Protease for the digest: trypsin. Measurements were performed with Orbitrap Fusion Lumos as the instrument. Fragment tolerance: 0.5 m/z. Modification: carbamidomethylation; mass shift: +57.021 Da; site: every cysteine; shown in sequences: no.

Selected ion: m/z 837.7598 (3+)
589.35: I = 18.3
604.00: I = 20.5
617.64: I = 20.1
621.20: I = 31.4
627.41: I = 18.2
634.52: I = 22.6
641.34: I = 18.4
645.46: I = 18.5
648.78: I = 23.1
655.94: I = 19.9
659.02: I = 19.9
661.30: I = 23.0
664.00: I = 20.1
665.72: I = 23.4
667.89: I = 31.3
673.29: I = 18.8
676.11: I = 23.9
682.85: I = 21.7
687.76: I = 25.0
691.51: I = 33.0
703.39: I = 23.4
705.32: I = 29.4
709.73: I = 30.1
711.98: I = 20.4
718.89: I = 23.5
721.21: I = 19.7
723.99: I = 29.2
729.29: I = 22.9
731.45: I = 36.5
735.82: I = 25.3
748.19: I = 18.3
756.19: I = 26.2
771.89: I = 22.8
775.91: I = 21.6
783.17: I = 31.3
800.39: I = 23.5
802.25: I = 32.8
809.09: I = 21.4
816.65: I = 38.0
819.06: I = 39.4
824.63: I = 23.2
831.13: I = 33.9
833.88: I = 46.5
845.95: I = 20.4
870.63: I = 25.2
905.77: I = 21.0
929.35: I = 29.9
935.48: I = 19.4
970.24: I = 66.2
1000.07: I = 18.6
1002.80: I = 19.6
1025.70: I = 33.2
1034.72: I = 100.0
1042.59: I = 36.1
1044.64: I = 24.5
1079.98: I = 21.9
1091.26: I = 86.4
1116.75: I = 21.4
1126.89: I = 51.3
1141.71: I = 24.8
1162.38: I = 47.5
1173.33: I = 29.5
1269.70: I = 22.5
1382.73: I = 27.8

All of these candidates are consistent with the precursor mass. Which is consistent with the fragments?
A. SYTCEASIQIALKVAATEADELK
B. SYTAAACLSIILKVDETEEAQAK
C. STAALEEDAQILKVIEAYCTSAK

STAALEEDAQILKVIEAYCTSAK, option C. Matched ions (b and y): 6 for A, 3 for B and 16 for C.

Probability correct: 99%
Identified fragments:
729.29	y6
800.39	y7 +A
929.35	y8 +E
1042.59	y9 +I
1141.71	y10 +V
1269.70	y11 +K
1382.73	y12 +L
905.77	y16^2+
970.24	y17^2+ +E
1034.72	y18^2+ +E
1091.26	y19^2+ +L
1126.89	y20^2+ +A
1162.38	y21^2+ +A
809.09	y22^3+ +T
1044.64	b19-H2O^2+